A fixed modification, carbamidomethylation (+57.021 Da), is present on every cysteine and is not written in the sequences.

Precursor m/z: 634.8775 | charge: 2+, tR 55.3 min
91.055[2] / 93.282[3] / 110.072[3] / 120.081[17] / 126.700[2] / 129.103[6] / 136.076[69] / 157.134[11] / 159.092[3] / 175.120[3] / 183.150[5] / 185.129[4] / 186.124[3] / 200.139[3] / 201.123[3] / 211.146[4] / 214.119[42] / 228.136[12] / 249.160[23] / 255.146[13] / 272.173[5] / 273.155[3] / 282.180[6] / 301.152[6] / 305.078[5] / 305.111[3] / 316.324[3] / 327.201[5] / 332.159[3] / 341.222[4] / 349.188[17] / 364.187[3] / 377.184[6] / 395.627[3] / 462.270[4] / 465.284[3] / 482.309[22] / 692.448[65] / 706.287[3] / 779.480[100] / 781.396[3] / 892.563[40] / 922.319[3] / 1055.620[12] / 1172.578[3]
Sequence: GGVYISPLPLPR
Chance of being right: 0.90
Runners-up: n/a
Mods: none
Molecular formula: C60H97N15O15
Mass error: +9.1 ppm
Intensity explained: 74%
Cleavages seen: 7 of 11
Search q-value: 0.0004
Protein: Nucleoporin NUP37 (SMACR_12120, A0A8S8ZJ34)
Protein's organism: Sordaria macrospora
Stretches of unproven order: G1-V3, P7-L8, P9-L10
Annotation: 175.120 y1, 272.173 y2, 482.309 y4, 692.448 y6, 779.480 y7, 892.563 y8, 1055.620 y9, 214.119 b3, 377.184 b4, 255.146 y2-NH3, 465.284 y4-NH3, 186.124 a3, 349.188 a4, 183.150 internal PL-CO, 201.123 internal IS, 211.146 internal PL, 364.187 internal YIS, 136.076 imm(Y)

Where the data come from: Species sampled: Sordaria macrospora. Experimental condition: genotype: wild type; medium: SWG medium. The proteins were cleaved with trypsin. Spectra from Q Exactive HF, fragmentation method HCD.